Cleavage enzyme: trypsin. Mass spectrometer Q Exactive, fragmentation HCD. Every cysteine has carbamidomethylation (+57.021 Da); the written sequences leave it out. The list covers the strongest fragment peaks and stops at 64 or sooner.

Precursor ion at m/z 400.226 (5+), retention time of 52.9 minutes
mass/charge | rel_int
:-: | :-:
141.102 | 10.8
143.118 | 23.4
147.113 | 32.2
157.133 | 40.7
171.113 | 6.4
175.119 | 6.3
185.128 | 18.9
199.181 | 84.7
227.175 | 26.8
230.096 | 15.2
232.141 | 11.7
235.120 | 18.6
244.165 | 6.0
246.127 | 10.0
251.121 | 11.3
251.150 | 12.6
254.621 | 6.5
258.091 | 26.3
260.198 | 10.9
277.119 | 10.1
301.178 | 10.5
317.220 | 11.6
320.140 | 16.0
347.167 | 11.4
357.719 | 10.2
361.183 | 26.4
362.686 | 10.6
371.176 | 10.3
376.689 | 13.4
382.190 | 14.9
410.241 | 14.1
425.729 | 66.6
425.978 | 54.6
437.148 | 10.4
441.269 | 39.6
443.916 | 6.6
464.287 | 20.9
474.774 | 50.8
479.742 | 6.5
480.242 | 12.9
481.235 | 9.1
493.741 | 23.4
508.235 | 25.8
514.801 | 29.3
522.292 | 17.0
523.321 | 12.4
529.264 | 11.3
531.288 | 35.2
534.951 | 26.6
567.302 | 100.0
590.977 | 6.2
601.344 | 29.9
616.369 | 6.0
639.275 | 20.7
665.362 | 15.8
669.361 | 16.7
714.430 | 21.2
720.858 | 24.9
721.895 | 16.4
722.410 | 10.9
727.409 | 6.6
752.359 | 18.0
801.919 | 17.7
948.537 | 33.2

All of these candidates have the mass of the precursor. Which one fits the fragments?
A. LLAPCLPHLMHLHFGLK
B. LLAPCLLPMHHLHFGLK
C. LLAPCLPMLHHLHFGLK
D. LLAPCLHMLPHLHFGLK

D, that is, LLAPCLHMLPHLHFGLK.

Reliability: 99%
Explained peaks:
147.113: y1
260.198: y2
317.220: y3
464.287: y4
601.344: y5
301.178: y5++
714.430: y6
357.719: y6++
948.537: y8
474.774: y8++
665.362: y11++
443.916: y11+++
721.895: y12++
801.919: y13++
534.951: y13+++
567.302: y14+++
590.977: y15+++
227.175: b2
199.181: a2
371.176: internal-PCL
382.190: internal-LHM
508.235: internal-PCLH
639.275: internal-PCLHM
752.359: internal-PCLHML
Further peaks fit a co-eluting peptide: APIQIFGIEGR, charge 3, m/z 400.90; its peaks: y1 175.119, y2 232.141, y3 361.183, b4 410.241, b5 523.321, y5 531.288, b7 727.409